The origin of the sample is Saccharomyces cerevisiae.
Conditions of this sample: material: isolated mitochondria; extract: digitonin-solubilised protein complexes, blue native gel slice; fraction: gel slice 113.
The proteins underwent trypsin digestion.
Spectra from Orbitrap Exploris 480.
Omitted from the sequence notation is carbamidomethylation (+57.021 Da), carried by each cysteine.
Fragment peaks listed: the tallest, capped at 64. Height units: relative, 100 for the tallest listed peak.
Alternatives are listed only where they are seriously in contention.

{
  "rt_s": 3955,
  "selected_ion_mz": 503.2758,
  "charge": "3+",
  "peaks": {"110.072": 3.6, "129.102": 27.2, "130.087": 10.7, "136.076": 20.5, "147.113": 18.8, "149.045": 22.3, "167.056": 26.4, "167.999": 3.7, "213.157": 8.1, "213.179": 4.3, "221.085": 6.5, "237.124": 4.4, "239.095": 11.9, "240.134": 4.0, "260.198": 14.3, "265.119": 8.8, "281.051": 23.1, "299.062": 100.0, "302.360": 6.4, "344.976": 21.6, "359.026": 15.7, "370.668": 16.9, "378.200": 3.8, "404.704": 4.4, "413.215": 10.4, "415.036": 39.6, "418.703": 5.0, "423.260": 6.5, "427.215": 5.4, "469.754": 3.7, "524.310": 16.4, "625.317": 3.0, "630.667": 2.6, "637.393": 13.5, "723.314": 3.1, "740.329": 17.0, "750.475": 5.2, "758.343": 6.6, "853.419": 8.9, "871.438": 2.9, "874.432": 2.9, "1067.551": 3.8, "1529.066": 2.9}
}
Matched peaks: 147.11 (y1 +K); 260.20 (y2 +L); 423.26 (y3 +Y); 524.31 (y4 +T); 637.39 (y5 +I); 750.48 (y6 +L); 758.34 (b6); 871.44 (b7 +L); 129.10 (y1-H2O); 130.09 (y1-NH3); 240.13 (b2-H2O); 740.33 (b6-H2O); 370.67 (b6-H2O^2); 853.42 (b7-H2O); 427.22 (b7-H2O^2); 1067.55 (b9-H2O); 378.20 (internal ITY); 136.08 (immonium Y)
Sequence: EKDRNDLITYLK 99%
Mods: none
Formula: C66H110N18O22
Calculated mass: 1506.8042 Da
Share of listed intensity explained: 37%
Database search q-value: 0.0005
From protein: Cytochrome c isoform 1 (CYC1, P00044)
Taxon: Saccharomyces cerevisiae
Measured neutral mass: 1506.806 Da
Order taken from the database: E1-D6